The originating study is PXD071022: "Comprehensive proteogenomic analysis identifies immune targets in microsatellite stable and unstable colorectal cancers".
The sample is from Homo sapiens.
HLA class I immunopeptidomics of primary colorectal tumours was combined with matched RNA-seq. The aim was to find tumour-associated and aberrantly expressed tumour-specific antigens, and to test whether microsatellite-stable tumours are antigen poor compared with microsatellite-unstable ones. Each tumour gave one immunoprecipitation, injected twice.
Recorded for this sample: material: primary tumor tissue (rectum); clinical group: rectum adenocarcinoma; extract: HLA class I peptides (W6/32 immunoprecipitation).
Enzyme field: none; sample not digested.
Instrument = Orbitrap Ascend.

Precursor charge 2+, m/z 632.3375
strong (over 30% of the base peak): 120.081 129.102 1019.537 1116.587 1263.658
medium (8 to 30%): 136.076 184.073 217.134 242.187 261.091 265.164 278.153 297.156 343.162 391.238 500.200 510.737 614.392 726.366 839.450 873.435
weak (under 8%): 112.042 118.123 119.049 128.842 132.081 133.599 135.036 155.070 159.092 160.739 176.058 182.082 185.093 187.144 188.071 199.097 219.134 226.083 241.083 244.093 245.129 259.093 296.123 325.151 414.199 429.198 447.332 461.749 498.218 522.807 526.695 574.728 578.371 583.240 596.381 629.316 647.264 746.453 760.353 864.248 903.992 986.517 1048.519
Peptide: FPSADEIIIKM
Chance of being right: 0.99
Competing matches: none close
Elemental formula: C58H94N12O17S
Calculated mass: 1262.6581 Da
Mass error: +1.9 ppm
Intensity explained: 49%
Taxon: Homo sapiens
Precursor neutral mass: 1262.660 Da
Order taken from the database: S3-D5, K10-M11
Marked peaks: 120.081 [imm. F]; 217.134 [a2]; 245.129 [b2]; 278.153 [y2]; 391.238 [y3]; 429.198 [int ADEI]; 500.200 [int PSADE]; 647.264 [b6]; 746.453 [y6]; 760.353 [b7]; 873.435 [b8]; 986.517 [b9]; 1019.537 [y9]; 1116.587 [y10]; 1263.658 [precursor]